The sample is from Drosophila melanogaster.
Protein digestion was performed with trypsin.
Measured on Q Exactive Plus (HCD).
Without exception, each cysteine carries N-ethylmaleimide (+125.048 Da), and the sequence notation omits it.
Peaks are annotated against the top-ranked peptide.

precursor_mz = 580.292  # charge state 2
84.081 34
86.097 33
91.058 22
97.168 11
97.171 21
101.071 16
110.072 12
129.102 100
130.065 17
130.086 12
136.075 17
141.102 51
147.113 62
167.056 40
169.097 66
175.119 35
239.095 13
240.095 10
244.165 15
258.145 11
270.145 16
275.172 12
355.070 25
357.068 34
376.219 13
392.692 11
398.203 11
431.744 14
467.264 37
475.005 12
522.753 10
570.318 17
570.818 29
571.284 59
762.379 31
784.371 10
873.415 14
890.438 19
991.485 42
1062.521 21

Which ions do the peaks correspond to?
147.113 (y1 +K), 275.172 (y2 +Q), 376.219 (y3 +T), 762.379 (y6 +AEW), 890.438 (y7 +Q), 991.485 (y8 +T), 1062.521 (y9 +A), 169.097 (b2 +PA), 270.145 (b3 +T), 398.203 (b4 +Q), 129.102 (y1-H2O), 130.086 (y1-NH3), 258.145 (y2-NH3), 873.415 (y7-NH3), 141.102 (a2), 571.284 (parent-H2O²⁺), 84.081 (immonium K-NH3), 101.071 (immonium Q)

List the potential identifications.
PATQAEWTQK 0.99

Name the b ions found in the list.
b2, b3 and b4.

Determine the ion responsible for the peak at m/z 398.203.
The signal at m/z 398.203 corresponds to b4, namely the first 4 residues (PATQ), charge 1+.